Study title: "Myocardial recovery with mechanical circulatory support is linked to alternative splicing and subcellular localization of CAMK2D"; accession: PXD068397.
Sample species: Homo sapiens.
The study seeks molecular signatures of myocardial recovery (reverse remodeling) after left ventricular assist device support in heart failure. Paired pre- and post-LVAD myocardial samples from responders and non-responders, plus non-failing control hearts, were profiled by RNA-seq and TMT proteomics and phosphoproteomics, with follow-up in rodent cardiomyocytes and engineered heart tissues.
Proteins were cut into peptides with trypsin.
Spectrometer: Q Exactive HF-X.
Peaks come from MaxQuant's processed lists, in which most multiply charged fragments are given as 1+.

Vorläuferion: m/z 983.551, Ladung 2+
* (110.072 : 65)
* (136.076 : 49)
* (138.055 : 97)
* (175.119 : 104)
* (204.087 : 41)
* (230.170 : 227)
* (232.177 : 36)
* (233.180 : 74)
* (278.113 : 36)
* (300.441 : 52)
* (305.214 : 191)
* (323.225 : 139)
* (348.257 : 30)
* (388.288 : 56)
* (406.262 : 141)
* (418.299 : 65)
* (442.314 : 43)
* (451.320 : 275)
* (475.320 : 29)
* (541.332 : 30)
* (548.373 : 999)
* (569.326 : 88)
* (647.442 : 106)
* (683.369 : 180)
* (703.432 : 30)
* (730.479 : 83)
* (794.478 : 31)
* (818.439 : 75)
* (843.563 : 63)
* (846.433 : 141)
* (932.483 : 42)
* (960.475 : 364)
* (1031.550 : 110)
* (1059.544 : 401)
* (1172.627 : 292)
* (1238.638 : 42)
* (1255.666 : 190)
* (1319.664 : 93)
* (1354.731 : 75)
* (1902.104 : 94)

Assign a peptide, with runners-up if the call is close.
[+304.2071]-TYNYNVLM[+15.9949]VPK[+304.2071]
ID confidence: 0.99

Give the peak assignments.
immonium Y: 136.076
YN internal: 278.113
cleaved tag: 305.214
b1: 406.262
y1: 451.320
a2: 541.332
y2: 548.373
b2: 569.326
y3: 647.442
b3: 683.369
y4-CH4SO: 730.479
y4: 794.478
a4: 818.439
y5-CH4SO: 843.563
b4: 846.433
a5: 932.483
b5: 960.475
a6: 1031.550
b6: 1059.544
b7: 1172.627
b8-CH4SO: 1255.666
b8: 1319.664
b9-CH4SO: 1354.731

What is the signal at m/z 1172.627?
The signal at m/z 1172.627 corresponds to b7, namely the first 7 residues (TYNYNVL), charge 1+.

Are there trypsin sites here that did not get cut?
Zero missed sites.

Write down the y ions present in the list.
y1, y2, y3 and y4.